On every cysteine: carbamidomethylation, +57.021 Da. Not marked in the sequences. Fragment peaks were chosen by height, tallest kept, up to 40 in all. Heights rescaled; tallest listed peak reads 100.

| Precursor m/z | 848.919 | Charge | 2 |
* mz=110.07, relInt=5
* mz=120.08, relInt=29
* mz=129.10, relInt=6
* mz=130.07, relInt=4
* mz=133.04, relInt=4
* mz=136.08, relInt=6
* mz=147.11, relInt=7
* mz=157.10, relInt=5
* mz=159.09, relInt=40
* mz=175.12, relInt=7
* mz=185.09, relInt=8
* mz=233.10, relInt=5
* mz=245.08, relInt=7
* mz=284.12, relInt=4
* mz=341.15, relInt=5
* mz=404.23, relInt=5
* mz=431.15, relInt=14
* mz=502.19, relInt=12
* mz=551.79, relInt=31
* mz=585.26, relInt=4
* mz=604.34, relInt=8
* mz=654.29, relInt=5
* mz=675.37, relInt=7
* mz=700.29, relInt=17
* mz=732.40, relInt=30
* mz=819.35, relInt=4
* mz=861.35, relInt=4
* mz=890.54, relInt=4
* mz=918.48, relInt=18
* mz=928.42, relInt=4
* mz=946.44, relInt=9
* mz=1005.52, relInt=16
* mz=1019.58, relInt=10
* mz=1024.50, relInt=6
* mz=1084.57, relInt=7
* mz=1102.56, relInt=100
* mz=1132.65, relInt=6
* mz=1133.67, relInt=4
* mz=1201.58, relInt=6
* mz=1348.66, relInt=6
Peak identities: y(1) +K (147.11), y(8) (890.54), y(9) +E (1019.58), y(10) +L (1132.65), y(1)-H2O (129.10), a(2) (233.10), imm(F) (120.08), imm(C(cam)) (133.04)
Sequence: EMSGCLEEAFLAIVK
How sure: fairly confident
Bond coverage: 4 of 14
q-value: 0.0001
Measured neutral mass: 1695.823 Da
Order taken from the database: E1-C5, E8-V14

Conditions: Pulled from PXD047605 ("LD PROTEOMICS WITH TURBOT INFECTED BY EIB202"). Sample species: Scophthalmus maximus. Experimental condition: material: liver lipid droplets; time: 48 hours post-injection; treatment: PBS injection (control). The proteins underwent trypsin digestion. MS instrument: Q Exactive HF | fragmentation: HCD.